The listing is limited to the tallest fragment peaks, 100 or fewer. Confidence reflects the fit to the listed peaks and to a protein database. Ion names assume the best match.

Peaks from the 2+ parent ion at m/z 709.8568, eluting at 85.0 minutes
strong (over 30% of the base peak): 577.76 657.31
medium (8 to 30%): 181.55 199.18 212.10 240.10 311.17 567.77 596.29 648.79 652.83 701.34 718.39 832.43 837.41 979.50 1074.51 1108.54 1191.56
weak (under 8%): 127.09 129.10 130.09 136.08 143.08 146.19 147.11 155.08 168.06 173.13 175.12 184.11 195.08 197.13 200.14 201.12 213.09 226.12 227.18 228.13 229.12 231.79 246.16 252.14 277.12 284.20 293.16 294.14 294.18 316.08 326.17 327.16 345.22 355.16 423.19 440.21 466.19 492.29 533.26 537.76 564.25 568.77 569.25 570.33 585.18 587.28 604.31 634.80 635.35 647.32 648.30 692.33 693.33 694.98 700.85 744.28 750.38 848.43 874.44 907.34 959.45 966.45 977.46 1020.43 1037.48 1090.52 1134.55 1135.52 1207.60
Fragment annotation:
mz,ion
175.12,y1
246.16,y2
345.22,y3
492.29,y4
718.39,y6
832.43,y7
979.50,y8
1108.54,y9
1207.60,y10
604.31,y10 2+
652.83,y11 2+
212.10,b2
311.17,b3
440.21,b4
587.28,b5
1090.52,y9-H2O
195.08,b2-NH3
293.16,b3-H2O
294.14,b3-NH3
423.19,b4-NH3
184.11,a2
700.85,parent-H2O 2+
701.34,parent-NH3 2+
326.17,internal PVE
Proposed sequence: NPVEFNPEFVAR
Assignment confidence: very high
Modifications: none
Calculated mass: 1417.6990 Da
Share of listed intensity explained: 31%
Bonds covered: 10 of 11
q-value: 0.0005
From protein: Multifunctional methyltransferase subunit TRM112-like protein (Trmt112, Q9DCG9)
Protein's organism: Mus musculus
Precursor neutral mass: 1417.699 Da
Residues the ladder does not order: P7-E8

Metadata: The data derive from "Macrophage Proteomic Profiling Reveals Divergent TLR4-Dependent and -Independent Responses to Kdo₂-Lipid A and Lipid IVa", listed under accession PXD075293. Derived from Mus musculus. Sample details: strain: immortalized bone-marrow-derived macrophages (iBMDM); material: cells; genotype: wild type; treatment: Pam3CSK4 priming then transfected Kdo2-lipid A (double stimulation); time: 6 h priming then 24 h transfection. Peptides were generated by digestion with trypsin. Setup: LTQ Orbitrap Elite, HCD.